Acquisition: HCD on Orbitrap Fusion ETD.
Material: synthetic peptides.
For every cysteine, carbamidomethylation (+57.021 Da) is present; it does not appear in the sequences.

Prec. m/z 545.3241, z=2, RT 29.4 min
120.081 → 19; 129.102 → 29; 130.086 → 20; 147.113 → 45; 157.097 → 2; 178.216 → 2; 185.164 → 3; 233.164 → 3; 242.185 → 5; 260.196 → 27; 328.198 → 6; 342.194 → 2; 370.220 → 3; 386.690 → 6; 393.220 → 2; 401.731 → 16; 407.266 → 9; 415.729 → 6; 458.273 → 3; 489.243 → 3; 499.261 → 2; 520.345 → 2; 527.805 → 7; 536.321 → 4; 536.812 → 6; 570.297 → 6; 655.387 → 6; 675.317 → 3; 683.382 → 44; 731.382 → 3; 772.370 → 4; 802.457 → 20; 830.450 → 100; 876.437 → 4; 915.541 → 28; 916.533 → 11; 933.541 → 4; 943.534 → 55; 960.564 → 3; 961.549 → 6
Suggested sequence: GVGREALFLK, probability 0.99
Chemical formula: C50H84N14O13
Precursor error: -0.5 ppm
Matched intensity: 87%
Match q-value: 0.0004
Precursor neutral mass: 1088.634 Da
Residues the ladder does not order: G1-V2, G3-R4
Peak assignments:
ion	m/z
y1	147.113
y2	260.196
y3	407.266
y4	520.345
y8	933.541
b2	157.097
b4	370.220
b5	499.261
b6	570.297
b7	683.382
b7++	342.194
b8	830.450
b8++	415.729
b9	943.534
y1-NH3	130.086
y2-H2O	242.185
y8-H2O	915.541
y8-H2O++	458.273
a2	129.102
a7	655.387
a8	802.457
parent-H2O++	536.321
parent-NH3++	536.812
F immonium	120.081
y8-H2O isotope	916.533